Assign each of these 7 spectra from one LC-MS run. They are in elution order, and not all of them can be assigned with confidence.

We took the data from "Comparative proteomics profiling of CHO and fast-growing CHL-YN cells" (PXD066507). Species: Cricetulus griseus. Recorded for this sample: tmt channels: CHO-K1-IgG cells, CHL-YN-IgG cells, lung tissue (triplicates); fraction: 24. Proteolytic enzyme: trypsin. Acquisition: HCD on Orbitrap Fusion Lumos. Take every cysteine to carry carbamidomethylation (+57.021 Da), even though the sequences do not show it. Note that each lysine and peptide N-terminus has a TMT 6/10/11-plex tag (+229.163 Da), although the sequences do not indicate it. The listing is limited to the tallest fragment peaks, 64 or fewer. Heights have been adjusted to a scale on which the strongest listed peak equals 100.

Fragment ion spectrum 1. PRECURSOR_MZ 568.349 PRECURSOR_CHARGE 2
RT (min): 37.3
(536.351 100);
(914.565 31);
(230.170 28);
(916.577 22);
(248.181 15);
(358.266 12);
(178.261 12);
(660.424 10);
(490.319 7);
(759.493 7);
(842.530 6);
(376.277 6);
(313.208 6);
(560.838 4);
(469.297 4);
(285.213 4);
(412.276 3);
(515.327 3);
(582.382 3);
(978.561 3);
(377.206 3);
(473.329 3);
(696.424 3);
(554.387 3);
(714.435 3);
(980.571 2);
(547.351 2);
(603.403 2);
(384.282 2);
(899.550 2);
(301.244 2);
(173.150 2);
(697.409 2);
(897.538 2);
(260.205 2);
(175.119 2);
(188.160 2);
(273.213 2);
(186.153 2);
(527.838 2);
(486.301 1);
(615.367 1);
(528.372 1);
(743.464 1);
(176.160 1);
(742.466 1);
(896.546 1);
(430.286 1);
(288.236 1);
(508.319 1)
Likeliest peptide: M(ox)VGIGGK
Confidence: good, 90%
Other candidates: nothing close
Mods: oxidation on M1
From protein: Sm protein G (A0A8C2M2G5)
Measured neutral mass: 1134.683 Da
Residues the ladder does not order: none
Explained peaks:
  376.277 y1
  490.319 y3
  603.403 y4
  660.424 y5
  759.493 y6
  377.206 b1
  358.266 y1-H2O
  742.466 y6-NH3
  412.276 b2-CH4SO
  469.297 b3-CH4SO
  582.382 b4-CH4SO
  696.424 b6-CH4SO
  536.351 prec-CH4SO++
  230.170 tag ion

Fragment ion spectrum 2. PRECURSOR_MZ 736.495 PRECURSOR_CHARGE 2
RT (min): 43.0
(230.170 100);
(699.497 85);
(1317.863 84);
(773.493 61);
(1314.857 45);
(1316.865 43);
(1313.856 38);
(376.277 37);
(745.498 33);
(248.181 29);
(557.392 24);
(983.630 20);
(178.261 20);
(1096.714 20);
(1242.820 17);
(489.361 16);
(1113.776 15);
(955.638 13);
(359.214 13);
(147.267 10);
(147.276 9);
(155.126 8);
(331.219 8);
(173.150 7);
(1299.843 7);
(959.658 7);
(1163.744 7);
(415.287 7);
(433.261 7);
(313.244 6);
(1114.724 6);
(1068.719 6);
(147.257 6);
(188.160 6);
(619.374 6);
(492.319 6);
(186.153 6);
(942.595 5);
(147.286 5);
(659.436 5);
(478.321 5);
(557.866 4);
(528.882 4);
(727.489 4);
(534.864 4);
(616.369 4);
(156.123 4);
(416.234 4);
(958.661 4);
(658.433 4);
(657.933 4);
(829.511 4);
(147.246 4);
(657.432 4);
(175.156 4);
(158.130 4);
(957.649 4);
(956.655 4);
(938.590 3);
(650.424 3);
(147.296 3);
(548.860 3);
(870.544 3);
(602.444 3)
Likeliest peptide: EGKPLLK
Confidence: firm, 99%
Other candidates: nothing close
Mods: only the fixed ones
Measured neutral mass: 1470.975 Da
Residues the ladder does not order: none
Explained peaks:
  376.277 y1
  489.361 y2
  602.444 y3
  699.497 y4
  528.882 y5++
  1113.776 y6
  557.392 y6++
  359.214 b1
  416.234 b2
  773.493 b3
  870.544 b4
  983.630 b5
  492.319 b5++
  1096.714 b6
  548.860 b6++
  331.219 a1
  745.498 a3
  955.638 a5
  1068.719 a6
  727.489 prec-H2O++
  230.170 tag ion

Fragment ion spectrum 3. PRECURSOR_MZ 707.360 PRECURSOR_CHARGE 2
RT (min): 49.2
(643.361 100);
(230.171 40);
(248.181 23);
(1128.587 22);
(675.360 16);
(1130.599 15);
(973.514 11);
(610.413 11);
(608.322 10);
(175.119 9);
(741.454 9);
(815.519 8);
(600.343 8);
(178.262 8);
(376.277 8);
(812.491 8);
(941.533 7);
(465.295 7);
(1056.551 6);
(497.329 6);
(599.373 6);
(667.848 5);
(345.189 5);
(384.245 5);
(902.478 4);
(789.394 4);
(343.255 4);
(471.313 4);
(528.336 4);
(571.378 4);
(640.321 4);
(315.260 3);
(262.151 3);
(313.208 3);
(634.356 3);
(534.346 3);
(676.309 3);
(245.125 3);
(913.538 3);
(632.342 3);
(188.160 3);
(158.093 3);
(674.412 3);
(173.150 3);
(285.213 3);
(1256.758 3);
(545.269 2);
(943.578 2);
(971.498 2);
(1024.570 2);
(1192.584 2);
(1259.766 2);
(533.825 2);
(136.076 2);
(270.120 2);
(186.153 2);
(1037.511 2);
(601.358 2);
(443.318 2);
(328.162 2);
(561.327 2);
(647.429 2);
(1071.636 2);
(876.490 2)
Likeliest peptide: M(ox)ALLMAEM(ox)SR
Confidence: fair, 70%
Other candidates: M(ox)ALLM(ox)AEMSR (speculative, 20%)
The fragments leave the site open.
Measured neutral mass: 1412.705 Da
Explained peaks (best match):
  175.119 y1
  262.151 y2
  1037.511 y9
  561.327 b3
  674.412 b4
  876.490 b6
  158.093 y1-NH3
  245.125 y2-NH3
  345.189 y3-CH4SO
  545.269 y5-CH4SO
  676.309 y6-CH4SO
  789.394 y7-CH4SO
  902.478 y8-CH4SO
  973.514 y9-CH4SO
  384.245 b2-CH4SO
  497.329 b3-CH4SO
  610.413 b4-CH4SO
  741.454 b5-CH4SO
  812.491 b6-CH4SO
  941.533 b7-CH4SO
  675.360 prec-CH4SO++
  230.171 tag ion

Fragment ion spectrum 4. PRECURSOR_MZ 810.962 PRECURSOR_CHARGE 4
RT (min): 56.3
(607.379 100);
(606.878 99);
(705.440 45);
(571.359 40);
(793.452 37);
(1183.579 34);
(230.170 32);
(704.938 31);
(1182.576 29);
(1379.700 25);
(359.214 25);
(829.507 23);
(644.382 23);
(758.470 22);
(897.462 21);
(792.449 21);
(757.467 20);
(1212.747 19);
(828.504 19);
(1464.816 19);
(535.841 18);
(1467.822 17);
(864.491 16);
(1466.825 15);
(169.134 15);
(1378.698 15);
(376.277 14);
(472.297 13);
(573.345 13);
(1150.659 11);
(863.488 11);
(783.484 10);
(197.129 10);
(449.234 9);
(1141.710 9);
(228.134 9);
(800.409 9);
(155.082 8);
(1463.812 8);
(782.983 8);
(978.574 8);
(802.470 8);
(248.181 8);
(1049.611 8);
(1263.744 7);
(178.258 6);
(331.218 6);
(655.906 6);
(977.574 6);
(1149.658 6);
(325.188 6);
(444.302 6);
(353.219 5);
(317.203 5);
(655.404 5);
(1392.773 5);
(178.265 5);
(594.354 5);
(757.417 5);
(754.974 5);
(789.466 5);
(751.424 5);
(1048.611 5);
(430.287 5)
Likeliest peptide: KAVQGGAAAPVVGAVQPVPGMPPMTQAPR
Confidence: good, 90%
Other candidates: nothing close
Mods: only the fixed ones
From protein: U1 small nuclear ribonucleoprotein A (Snrpa, A0A3L7H6Q2)
Measured neutral mass: 3239.819 Da
Residues the ladder does not order: K1-A7, V12-G13, A14-Q16, P17-V18, P19-M21, P23-R29
Explained peaks:
  800.409 y7
  897.462 y8
  449.234 y8++
  1182.576 y11
  1378.698 y13
  535.841 b7++
  1141.710 b8
  571.359 b8++
  1212.747 b9
  606.878 b9++
  655.404 b10++
  704.938 b11++
  782.983 b13++
  228.134 internal VGA
  325.188 internal VQP
  353.219 internal PVVG
  230.170 tag ion
  607.379 b9++ 13C
  655.906 b10++ 13C
  705.440 b11++ 13C
  783.484 b13++ 13C
  1183.579 y11 13C
Likely co-fragmented peptide: EITALAPSTMK, 2+, precursor 810.48. Ions: y1 376.277, b2 472.297, b3 573.345, b4 644.382, b5 757.467, y5 792.449, b6 828.504, y6 863.488

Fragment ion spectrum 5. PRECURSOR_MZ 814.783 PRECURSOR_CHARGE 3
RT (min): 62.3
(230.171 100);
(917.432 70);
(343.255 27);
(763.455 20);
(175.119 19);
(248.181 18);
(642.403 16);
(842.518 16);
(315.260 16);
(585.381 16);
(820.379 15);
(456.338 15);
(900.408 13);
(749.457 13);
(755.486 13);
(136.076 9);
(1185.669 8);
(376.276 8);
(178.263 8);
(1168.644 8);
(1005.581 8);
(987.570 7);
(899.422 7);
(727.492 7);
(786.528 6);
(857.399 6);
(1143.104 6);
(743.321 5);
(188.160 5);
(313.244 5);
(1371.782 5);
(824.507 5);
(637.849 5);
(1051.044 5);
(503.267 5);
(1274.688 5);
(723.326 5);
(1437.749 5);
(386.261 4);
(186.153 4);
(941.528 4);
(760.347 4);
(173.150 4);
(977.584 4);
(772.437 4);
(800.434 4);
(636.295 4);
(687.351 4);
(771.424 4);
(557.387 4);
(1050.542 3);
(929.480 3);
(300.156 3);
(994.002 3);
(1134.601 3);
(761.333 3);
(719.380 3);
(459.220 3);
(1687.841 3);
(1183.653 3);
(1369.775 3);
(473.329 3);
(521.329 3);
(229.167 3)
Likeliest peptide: LLEGLSYYKPPSSSSAER
Confidence: firm, 99%
Other candidates: nothing close
Mods: only the fixed ones
Measured neutral mass: 2441.327 Da
Residues the ladder does not order: S13-E17
Explained peaks:
  175.119 y1
  636.295 y6
  723.326 y7
  820.379 y8
  917.432 y9
  459.220 y9++
  1274.688 y10
  637.849 y10++
  1437.749 y11
  719.380 y11++
  1687.841 y13
  929.480 y15++
  994.002 y16++
  1050.542 y17++
  343.255 b1
  456.338 b2
  585.381 b3
  642.403 b4
  755.486 b5
  842.518 b6
  1005.581 b7
  1168.644 b8
  763.455 b9++
  1134.601 b17++
  899.422 y9-H2O
  900.408 y9-NH3
  824.507 b6-H2O
  987.570 b7-H2O
  315.260 a1
  557.387 a3
  727.492 a5
  977.584 a7
  300.156 internal LEG
  521.329 internal YK
  771.424 internal SYYK
  136.076 immonium Y
  230.171 tag ion
  1051.044 y17++ 13C

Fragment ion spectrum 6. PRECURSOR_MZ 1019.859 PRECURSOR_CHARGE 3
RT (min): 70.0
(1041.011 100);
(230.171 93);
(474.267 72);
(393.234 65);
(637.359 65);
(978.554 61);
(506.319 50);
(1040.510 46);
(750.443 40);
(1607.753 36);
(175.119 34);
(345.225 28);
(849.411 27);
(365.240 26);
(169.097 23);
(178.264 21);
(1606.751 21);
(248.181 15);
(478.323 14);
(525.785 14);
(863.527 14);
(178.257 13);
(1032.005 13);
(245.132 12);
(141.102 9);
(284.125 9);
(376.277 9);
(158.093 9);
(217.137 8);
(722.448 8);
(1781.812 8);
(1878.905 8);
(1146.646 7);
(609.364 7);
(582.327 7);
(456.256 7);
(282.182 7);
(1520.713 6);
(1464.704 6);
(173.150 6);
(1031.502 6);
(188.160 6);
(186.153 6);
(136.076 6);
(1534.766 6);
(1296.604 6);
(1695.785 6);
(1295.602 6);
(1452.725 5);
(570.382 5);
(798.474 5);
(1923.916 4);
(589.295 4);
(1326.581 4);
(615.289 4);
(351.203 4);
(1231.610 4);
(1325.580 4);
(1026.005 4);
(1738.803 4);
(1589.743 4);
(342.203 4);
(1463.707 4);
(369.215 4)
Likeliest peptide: YIMILDPAISSSGPAGSYRPYDEGLR
Confidence: good, 90%
Other candidates: nothing close
Mods: only the fixed ones
Measured neutral mass: 3056.555 Da
Residues the ladder does not order: P7-A8, I9-R19, P20-Y21, G24-L25
Explained peaks:
  175.119 y1
  345.225 y3
  474.267 y4
  589.295 y5
  849.411 y7
  1040.510 y20++
  393.234 b1
  506.319 b2
  637.359 b3
  750.443 b4
  863.527 b5
  978.554 b6
  1146.646 b8
  158.093 y1-NH3
  456.256 y4-H2O
  1295.602 y11-NH3
  1520.713 y14-NH3
  1606.751 y15-H2O
  1607.753 y15-NH3
  1781.812 y17-NH3
  1031.502 y20-H2O++
  1032.005 y20-NH3++
  365.240 a1
  478.323 a2
  609.364 a3
  722.448 a4
  141.102 internal PA-CO
  169.097 internal PA
  217.137 internal IM-CO
  245.132 internal IM
  282.182 internal PAI
  284.125 internal DPA
  342.203 internal ILD
  369.215 internal PAIS
  136.076 immonium Y
  230.171 tag ion
  1041.011 y20++ 13C
  1296.604 y11-NH3 13C

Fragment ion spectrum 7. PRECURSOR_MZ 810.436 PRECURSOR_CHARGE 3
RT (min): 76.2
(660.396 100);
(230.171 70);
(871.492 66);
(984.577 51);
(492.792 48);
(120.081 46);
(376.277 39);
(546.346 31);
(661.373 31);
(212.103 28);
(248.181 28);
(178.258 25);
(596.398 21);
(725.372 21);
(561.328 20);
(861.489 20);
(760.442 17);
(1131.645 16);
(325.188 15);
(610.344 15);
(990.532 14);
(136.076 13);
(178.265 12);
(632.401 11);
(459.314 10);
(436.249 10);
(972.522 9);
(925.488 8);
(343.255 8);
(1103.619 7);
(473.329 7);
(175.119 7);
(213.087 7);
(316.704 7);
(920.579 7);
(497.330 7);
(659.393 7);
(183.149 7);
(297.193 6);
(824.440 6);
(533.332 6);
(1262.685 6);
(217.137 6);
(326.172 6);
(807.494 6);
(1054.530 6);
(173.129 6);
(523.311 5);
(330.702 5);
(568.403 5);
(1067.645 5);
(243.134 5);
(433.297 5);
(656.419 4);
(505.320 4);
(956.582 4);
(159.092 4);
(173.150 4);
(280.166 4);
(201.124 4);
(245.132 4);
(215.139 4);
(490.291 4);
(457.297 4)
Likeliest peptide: LM(ox)AVPNLFMLETVDSM(ox)K
Confidence: firm, 99%
Other candidates: nothing close
Mods: oxidation on M2 and oxidation on M16
Measured neutral mass: 2428.286 Da
Residues the ladder does not order: P5-N6
Explained peaks:
  376.277 y1
  523.311 y2
  610.344 y3
  725.372 y4
  824.440 y5
  925.488 y6
  1054.530 y7
  343.255 b1
  490.291 b2
  561.328 b3
  660.396 b4
  871.492 b6
  984.577 b7
  1131.645 b8
  1262.685 b9
  459.314 y2-CH4SO
  546.346 y3-CH4SO
  661.373 y4-CH4SO
  760.442 y5-CH4SO
  861.489 y6-CH4SO
  990.532 y7-CH4SO
  1103.619 y8-CH4SO
  497.330 b3-CH4SO
  596.398 b4-CH4SO
  807.494 b6-CH4SO
  920.579 b7-CH4SO
  1067.645 b8-CH4SO
  533.332 a3
  632.401 a4
  956.582 a7
  173.129 internal TV-CO
  201.124 internal TV
  212.103 internal PN
  215.139 internal LE-CO
  217.137 internal ML-CO
  243.134 internal LE
  245.132 internal ML
  325.188 internal PNL
  120.081 immonium F
  230.171 tag ion